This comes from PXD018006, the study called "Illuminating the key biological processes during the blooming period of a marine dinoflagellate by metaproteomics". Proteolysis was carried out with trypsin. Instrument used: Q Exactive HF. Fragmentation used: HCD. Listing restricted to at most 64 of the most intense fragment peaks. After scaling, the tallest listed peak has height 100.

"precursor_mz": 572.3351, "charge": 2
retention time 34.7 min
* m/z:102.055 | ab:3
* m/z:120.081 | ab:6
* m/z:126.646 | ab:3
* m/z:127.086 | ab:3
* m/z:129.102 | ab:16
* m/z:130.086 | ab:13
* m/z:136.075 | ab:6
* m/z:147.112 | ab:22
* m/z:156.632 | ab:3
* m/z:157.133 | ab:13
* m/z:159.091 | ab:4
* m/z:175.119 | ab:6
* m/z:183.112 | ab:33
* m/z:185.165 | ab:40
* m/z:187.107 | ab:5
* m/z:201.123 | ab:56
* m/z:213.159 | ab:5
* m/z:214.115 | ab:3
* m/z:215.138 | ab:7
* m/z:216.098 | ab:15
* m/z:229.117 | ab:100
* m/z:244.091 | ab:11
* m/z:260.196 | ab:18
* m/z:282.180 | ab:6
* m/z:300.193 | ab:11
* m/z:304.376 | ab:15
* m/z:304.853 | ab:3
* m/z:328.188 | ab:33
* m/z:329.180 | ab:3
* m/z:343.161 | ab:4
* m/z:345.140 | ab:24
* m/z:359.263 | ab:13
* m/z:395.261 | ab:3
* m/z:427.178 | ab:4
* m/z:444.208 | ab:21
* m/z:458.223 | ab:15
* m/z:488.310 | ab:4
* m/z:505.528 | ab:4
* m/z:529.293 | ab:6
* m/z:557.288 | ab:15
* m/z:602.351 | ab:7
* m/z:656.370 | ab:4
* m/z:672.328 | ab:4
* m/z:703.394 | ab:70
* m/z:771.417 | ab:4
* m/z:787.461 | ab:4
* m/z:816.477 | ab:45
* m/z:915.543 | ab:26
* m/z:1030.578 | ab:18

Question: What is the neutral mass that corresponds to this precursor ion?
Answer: M = (m/z − 1.00728) × 2 = 1142.656 Da.

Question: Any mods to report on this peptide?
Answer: The answer is no.

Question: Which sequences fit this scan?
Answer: LDVITNEVLK (confident, 99%)

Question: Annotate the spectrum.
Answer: imm E = 102.06, y1-H2O = 129.10, y1-NH3 = 130.09, y1 = 147.11, VI-CO internal = 185.17, a2 = 201.12, VI internal = 213.16, IT internal = 215.14, TN internal = 216.10, b2 = 229.12, NE internal = 244.09, y2 = 260.20, a3 = 300.19, b3 = 328.19, ITN internal = 329.18, NEV internal = 343.16, TNE internal = 345.14, y3 = 359.26, TNEV internal = 444.21, ITNE internal = 458.22, y4 = 488.31, y5 = 602.35, b6 = 656.37, y6 = 703.39, y7 = 816.48, y8 = 915.54, y9 = 1030.58

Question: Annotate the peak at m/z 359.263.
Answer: m/z: 359.263 | Ion: y3 | Description: the last 3 residues (VLK), charge 1+

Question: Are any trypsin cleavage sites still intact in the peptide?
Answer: Missed sites: 0.

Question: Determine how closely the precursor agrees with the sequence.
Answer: The m/z calculates to 572.3346, so the error is +0.8 ppm.

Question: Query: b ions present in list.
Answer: b2, b3 and b6.